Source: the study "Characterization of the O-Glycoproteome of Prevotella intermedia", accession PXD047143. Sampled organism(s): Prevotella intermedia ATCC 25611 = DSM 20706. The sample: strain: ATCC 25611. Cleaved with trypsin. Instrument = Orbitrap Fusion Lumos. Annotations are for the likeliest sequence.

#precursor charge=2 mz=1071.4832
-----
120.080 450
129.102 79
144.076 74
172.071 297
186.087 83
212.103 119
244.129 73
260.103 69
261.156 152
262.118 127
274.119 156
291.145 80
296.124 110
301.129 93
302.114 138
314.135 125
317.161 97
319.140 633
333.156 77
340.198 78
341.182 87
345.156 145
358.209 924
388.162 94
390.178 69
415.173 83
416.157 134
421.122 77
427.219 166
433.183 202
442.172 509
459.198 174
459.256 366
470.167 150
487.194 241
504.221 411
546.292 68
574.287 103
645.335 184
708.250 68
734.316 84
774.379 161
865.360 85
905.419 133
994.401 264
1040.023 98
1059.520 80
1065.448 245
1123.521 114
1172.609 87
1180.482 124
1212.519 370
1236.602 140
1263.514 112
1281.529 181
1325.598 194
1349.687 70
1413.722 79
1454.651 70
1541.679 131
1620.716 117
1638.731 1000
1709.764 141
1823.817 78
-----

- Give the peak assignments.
  261.156 -> y2; 358.209 -> y3; 459.256 -> y4; 645.335 -> y5; 774.379 -> y6; 905.419 -> y7; 1065.448 -> y8; 1212.519 -> y9; 1325.598 -> y10; 1454.651 -> y11; 1541.679 -> y12; 1638.731 -> y13; 1709.764 -> y14; 1823.817 -> y15; 172.071 -> b2; 319.140 -> b3; 433.183 -> b4; 504.221 -> b5; 129.102 -> y1-H2O; 244.129 -> y2-NH3; 340.198 -> y3-H2O; 341.182 -> y3-NH3; 1620.716 -> y13-H2O; 301.129 -> b3-H2O; 302.114 -> b3-NH3; 415.173 -> b4-H2O; 416.157 -> b4-NH3; 487.194 -> b5-NH3; 144.076 -> a2; 291.145 -> a3; 186.087 -> internal NA; 212.103 -> internal PN; 262.118 -> internal FN; 296.124 -> internal PSE-H2O; 314.135 -> internal PSE; 333.156 -> internal FNA; 390.178 -> internal GFNA; 421.122 -> internal C[Carbamidomethyl]ME; 427.219 -> internal PSEL; 574.287 -> internal PSELF; 734.316 -> internal PSELFC[Carbamidomethyl]; 120.080 -> immonium F

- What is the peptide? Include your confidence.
  1. NGFNAPSELFC[Carbamidomethyl]MEWTPNK: 90%

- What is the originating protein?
  DUF421 domain-containing protein (CTM62_12310, A0A2D3LAA8), residues 189 to 206 (other genes whose proteins hold it: 6).

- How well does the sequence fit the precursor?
  The expected m/z is 1071.4746, making the error +8.0 ppm.

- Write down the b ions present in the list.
  b2, b3, b4 and b5.